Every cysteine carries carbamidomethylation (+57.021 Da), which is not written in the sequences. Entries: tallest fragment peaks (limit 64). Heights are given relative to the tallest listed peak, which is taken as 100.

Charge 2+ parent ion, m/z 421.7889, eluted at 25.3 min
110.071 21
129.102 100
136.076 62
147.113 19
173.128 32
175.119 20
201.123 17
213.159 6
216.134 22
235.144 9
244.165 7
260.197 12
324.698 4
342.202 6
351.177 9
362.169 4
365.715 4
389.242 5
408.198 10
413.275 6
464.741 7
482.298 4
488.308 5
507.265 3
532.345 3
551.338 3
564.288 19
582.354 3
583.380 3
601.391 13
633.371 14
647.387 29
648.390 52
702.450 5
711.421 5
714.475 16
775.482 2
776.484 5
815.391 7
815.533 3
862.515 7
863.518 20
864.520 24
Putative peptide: KLLVELK - 0.90
Modifications: none
Chemical formula: C40H75N9O10
Monoisotopic mass: 841.5637 Da
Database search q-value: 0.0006
Fragment matches:
110.071 21 unknown
129.102 100 y1-H2O
136.076 62 unknown
147.113 19 y1
173.128 32 unknown
175.119 20 unknown
201.123 17 unknown
213.159 6 unknown
216.134 22 unknown
235.144 9 unknown
244.165 7 unknown
260.197 12 y2
324.698 4 unknown
342.202 6 unknown
351.177 9 unknown
362.169 4 unknown
365.715 4 unknown
389.242 5 y3
408.198 10 unknown
413.275 6 prec-NH3²⁺
464.741 7 unknown
482.298 4 unknown
488.308 5 y4
507.265 3 unknown
532.345 3 unknown
551.338 3 unknown
564.288 19 unknown
582.354 3 unknown
583.380 3 b5
601.391 13 y5
633.371 14 unknown
647.387 29 unknown
648.390 52 unknown
702.450 5 unknown
711.421 5 unknown
714.475 16 y6
775.482 2 unknown
776.484 5 unknown
815.391 7 unknown
815.533 3 unknown
862.515 7 unknown
863.518 20 unknown
864.520 24 unknown

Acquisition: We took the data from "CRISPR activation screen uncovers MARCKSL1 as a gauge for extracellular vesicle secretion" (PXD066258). Sample source (organism): Homo sapiens. Protein cleavage by trypsin. Fragmentation type: HCD.